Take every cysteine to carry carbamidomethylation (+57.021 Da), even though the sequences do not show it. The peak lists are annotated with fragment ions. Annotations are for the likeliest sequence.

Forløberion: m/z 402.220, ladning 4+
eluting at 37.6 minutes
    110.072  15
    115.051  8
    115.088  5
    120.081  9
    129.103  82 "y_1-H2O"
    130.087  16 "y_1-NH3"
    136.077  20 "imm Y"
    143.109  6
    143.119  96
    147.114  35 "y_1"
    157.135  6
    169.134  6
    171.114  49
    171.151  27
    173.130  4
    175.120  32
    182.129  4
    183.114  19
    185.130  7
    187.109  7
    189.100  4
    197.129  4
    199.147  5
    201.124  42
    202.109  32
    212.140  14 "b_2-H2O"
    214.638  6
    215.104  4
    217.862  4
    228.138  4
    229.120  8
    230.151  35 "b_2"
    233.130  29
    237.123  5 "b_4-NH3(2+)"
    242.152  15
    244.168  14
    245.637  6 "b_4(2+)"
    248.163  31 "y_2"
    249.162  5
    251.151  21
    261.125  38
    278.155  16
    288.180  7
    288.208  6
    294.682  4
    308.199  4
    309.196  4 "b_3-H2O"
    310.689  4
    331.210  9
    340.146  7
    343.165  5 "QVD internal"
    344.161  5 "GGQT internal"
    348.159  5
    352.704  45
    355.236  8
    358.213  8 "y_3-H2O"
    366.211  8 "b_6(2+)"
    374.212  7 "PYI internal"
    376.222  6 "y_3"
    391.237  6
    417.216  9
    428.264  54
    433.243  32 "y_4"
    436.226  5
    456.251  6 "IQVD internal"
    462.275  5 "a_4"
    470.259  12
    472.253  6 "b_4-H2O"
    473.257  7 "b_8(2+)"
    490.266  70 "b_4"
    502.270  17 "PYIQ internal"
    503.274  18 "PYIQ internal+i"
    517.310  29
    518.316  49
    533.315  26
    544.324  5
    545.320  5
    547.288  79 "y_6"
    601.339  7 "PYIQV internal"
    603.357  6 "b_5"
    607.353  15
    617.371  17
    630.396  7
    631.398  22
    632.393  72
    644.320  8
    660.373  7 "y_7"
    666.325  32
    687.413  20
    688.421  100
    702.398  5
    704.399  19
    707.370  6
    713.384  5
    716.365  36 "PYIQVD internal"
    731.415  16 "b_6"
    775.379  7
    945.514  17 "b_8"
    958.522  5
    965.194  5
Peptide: TKPYIQVDIGGGQTK picked at isotope +1
Chance of being right: 0.90
Could also be: nothing close
Modified residues: none
Formula: C71H117N19O23
Theoretical neutral mass: 1603.8570 Da
Intensity explained: 34%
Backbone bonds with an ion: 10 of 14
Source protein: Endoplasmic reticulum chaperone BiP (HSPA5, P11021)
Location: 124-138
Taxon: Homo sapiens
Neutral mass: 1604.851 Da (M+1 peak)

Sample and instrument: The sample was prepared from Homo sapiens. Enzymatic digestion was performed using trypsin. How were the ions fragmented? By HCD.